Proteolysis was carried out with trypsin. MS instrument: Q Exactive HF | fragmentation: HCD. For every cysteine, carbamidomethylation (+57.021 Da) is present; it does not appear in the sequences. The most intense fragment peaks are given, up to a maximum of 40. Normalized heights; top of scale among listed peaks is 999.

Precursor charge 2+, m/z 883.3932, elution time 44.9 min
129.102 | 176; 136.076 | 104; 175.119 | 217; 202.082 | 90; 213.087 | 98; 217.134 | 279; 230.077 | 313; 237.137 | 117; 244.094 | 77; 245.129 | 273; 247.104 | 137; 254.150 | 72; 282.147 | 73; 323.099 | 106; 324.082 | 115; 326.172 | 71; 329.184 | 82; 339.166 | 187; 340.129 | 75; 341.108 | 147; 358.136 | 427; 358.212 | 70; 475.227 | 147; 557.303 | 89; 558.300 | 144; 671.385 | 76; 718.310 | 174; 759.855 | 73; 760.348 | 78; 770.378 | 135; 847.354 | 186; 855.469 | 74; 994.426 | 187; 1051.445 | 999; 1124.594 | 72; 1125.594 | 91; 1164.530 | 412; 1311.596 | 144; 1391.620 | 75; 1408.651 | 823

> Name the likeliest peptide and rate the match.
NDQPFLGFENENGER, 98%

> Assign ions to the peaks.
mz,ion
175.12,y1
202.08,a2
217.13,int(PF-CO)
230.08,b2
244.09,int(DQ)
245.13,int(PF)
340.13,b3-H2O
341.11,b3-NH3
358.14,b3
358.21,int(PFL)
475.23,y4
718.31,y6
759.86,y13-H2O^2+
760.35,y13-NH3^2+
847.35,y7
994.43,y8
1051.45,y9
1164.53,y10
1311.60,y11
1391.62,y12-NH3
1408.65,y12